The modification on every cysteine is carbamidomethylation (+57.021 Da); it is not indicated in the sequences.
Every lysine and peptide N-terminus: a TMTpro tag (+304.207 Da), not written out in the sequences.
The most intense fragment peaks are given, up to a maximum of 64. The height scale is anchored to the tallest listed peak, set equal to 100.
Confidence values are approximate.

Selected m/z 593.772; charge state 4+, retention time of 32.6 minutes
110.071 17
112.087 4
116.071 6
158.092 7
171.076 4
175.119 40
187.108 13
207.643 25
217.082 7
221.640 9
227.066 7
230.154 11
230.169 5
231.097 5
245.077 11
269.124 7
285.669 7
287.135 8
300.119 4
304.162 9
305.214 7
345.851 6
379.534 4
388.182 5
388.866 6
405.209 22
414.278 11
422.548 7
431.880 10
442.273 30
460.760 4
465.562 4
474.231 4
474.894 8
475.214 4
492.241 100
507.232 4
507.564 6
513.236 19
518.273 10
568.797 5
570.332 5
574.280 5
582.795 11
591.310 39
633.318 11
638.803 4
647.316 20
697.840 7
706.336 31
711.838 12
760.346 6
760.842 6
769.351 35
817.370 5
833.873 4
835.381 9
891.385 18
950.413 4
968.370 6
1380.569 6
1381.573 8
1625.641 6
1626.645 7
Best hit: HQGHRDEEEDEDVSTER - very high
Molecular formula: C88[13C]7H147N29[15N]2O40; Bonds covered: 14 of 16; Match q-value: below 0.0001; Source protein: Sarcoplasmic reticulum histidine-rich calcium-binding protein (HRC, P23327); Location: 345-361; Species: Homo sapiens
Interpreted peaks:
| m/z | ion |
|---|---|
| 492.241 | y4 |
| 175.119 | y1 |
| 591.310 | y5 |
| 769.351 | b10^2+ |
| 706.336 | y6 |
| 442.273 | b1 |
| 405.209 | y3 |
| 647.316 | b8^2+ |
| 513.236 | b10^3+ |
| 891.385 | b12^2+ |
| 110.071 | imm(H) |
| 187.108 | int. VS |
| 711.838 | b9^2+ |
| 414.278 | a1 |
| 245.077 | int. DE |
| 582.795 | b7^2+ |
| 518.273 | b6^2+ |
| 431.880 | b8^3+ |
| 304.162 | y2 |
| 835.381 | y7 |
| 221.640 | b1^2+ |
| 474.894 | b9^3+ |
| 287.135 | y2-17 |
| 285.669 | b2^2+ |
| 305.214 | whole tag |
| 217.082 | int. DE-28 |
| 158.092 | y1-17 |
| 227.066 | int. DE-18 |
| 760.842 | b10-17^2+ |
| 345.851 | b6^3+ |
| 388.866 | b7^3+ |
| 760.346 | b10-18^2+ |
| 817.370 | y7-18 |
| 388.182 | y3-17 |
| 574.280 | y5-17 |
| 570.332 | b2 |
| 231.097 | int. TE |
| 474.231 | y4-18 |
| 950.413 | y8 |
| 475.214 | y4-17 |
| 112.087 | imm(R-17) |
| 460.760 | b5^2+ |
| 833.873 | b11^2+ |
| 638.803 | b8-17^2+ |

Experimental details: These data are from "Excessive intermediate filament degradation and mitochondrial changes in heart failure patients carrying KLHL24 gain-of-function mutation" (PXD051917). The sample analysed here came from Homo sapiens. Digested with trypsin. Fragmentation by HCD; spectra measured on Orbitrap Exploris 480.